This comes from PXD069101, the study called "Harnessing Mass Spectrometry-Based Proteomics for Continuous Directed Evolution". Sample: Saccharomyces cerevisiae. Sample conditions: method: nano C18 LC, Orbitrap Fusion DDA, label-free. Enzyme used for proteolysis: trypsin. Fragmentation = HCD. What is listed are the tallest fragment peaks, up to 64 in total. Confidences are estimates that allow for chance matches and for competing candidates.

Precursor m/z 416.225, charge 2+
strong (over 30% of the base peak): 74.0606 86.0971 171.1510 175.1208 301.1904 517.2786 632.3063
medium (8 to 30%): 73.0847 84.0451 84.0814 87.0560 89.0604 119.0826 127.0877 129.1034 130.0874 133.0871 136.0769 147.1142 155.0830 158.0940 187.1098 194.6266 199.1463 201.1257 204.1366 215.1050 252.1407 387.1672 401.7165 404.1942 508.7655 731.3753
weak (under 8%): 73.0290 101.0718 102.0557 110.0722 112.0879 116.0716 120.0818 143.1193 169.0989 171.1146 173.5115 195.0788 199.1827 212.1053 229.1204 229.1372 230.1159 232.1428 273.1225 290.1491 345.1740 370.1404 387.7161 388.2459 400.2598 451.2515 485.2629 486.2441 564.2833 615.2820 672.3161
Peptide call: GPNYVPGK
ID confidence: highly likely, 95%
Calculated monoisotopic mass: 830.4287 Da; Backbone bonds with an ion: 6 of 7; From protein: Elongation factor 2 (EFT1, P32324); Species: Saccharomyces cerevisiae; Precursor neutral mass: 830.435 Da; Cleavage: one end was not made by the enzyme; Order not fixed by the main ion series: N3-Y4
Ions assigned: 84.08 (immonium K-NH3) | 87.06 (immonium N) | 127.09 (a2) | 129.10 (y1-H2O) | 130.09 (y1-NH3) | 136.08 (immonium Y) | 147.11 (y1) | 155.08 (b2) | 187.11 (y2-NH3) | 204.14 (y2) | 301.19 (y3) | 387.72 (y7++) | 400.26 (y4)
Likely co-fragmented peptide: VVDINDR (2+, m/z 415.72): 175.12 (y1) | 199.15 (b2) | 290.15 (y2) | 404.19 (y3) | 517.28 (y4) | 632.31 (y5) | 731.38 (y6)